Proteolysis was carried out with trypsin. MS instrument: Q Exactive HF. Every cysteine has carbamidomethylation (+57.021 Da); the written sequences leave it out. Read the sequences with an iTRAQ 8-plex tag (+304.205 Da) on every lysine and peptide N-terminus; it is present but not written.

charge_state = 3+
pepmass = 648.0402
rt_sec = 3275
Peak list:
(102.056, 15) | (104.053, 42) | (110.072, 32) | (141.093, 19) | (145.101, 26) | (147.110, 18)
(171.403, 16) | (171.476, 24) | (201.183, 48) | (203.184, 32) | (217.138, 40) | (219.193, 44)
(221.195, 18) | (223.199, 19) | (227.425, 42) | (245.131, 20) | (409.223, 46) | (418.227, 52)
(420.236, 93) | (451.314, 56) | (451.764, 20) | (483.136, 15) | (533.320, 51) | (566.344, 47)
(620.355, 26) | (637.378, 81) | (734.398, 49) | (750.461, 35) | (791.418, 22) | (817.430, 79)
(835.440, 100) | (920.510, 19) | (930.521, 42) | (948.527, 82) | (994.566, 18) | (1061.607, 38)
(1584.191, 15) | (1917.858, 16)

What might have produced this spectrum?
DISNTLIMLADK (prob. 0.99)

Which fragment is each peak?
451.314 is y1, 566.344 is y2, 637.378 is y3, 750.461 is y4, 420.236 is b1, 533.320 is b2, 620.355 is b3, 734.398 is b4, 835.440 is b5, 948.527 is b6, 1061.607 is b7, 817.430 is b5-H2O, 930.521 is b6-H2O, 245.131 is int(IM), 104.053 is imm. M

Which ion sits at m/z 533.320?
Peak at m/z 533.320, assigned b2: the first 2 residues (DI), charge 1+.

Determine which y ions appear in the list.
y1, y2, y3 and y4.

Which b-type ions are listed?
b1, b2, b3, b4, b5, b6 and b7.